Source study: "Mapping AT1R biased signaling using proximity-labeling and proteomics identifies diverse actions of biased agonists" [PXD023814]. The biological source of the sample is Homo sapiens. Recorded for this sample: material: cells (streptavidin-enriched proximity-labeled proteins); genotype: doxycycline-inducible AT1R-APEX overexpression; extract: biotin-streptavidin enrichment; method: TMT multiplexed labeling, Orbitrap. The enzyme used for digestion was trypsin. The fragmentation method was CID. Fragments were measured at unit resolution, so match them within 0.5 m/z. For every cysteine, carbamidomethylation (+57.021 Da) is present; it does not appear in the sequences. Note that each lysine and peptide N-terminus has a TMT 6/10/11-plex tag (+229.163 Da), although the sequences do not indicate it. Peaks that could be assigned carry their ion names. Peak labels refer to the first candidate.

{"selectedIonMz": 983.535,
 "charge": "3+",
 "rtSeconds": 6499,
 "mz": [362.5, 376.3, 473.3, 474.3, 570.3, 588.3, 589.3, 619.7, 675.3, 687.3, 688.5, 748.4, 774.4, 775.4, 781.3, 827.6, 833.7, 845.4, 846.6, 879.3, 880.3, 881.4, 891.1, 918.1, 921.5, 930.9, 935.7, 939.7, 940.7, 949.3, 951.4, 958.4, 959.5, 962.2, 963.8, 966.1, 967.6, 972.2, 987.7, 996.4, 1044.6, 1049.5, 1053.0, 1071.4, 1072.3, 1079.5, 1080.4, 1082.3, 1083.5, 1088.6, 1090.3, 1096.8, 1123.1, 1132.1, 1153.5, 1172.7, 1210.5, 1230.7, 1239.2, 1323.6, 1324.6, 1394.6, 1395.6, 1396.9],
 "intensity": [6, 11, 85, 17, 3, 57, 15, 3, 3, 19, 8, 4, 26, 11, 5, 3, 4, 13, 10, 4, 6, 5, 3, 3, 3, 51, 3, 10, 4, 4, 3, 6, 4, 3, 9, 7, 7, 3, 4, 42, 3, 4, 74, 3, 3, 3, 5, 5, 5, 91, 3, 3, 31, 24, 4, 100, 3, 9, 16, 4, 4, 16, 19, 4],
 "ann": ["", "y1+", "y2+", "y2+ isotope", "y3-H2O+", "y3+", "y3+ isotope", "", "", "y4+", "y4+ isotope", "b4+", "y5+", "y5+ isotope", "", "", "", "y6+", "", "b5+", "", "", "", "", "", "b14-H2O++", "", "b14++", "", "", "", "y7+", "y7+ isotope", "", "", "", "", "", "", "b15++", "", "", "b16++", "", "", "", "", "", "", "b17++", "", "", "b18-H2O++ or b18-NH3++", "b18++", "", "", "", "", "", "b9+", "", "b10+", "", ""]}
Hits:
* YILEMSENNAPWTVLLASVDPK | high
Formula: C129[13C]8H216N28[15N]2O39S; Matched intensity: 67%; Bond coverage: 12 of 21; Protein: Protein sidekick-2 (SDK2, Q58EX2); Residues the ladder does not order: Y1-E4, S6-N9, P11-V14